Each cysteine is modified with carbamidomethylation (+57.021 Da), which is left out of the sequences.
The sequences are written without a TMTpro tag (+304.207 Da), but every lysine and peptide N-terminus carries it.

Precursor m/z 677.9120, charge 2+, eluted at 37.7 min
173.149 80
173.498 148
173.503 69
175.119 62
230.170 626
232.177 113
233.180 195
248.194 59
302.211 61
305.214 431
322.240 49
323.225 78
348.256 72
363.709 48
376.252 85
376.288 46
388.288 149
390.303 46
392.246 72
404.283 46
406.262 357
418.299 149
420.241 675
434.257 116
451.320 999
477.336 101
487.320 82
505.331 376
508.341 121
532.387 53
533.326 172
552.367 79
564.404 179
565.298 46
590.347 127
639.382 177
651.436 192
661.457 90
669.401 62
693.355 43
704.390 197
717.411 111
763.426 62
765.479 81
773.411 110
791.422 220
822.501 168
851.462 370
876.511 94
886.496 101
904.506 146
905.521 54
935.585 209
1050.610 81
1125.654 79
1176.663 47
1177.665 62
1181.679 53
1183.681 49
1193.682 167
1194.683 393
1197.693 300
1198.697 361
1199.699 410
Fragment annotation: [(305.214, "tag ion"), (392.246, "a1"), (420.241, "b1"), (451.320, "y1"), (505.331, "a2"), (533.326, "b2"), (564.404, "y2"), (590.347, "b3"), (651.436, "y3"), (669.401, "precursor-NH3^2"), (704.390, "b4"), (763.426, "a5"), (765.479, "y4"), (773.411, "b5-H2O"), (791.422, "b5"), (822.501, "y5"), (876.511, "a6"), (886.496, "b6-H2O"), (904.506, "b6"), (935.585, "y6")]
Candidate sequences: {"DLGNSIK": "near certain, 99%"}
Modifications: only the fixed ones; Monoisotopic mass: 1353.8113 Da; Backbone bonds with an ion: 6 of 6; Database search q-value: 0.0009; Protein's organism: Rattus norvegicus; Measured neutral mass: 1353.809 Da; Order not fixed by the main ion series: none

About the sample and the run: The sample analysed here came from Rattus norvegicus. Experimental condition: material: whole brain. Digested with trypsin. Peptides were fragmented with HCD and the spectra were recorded on Orbitrap Fusion.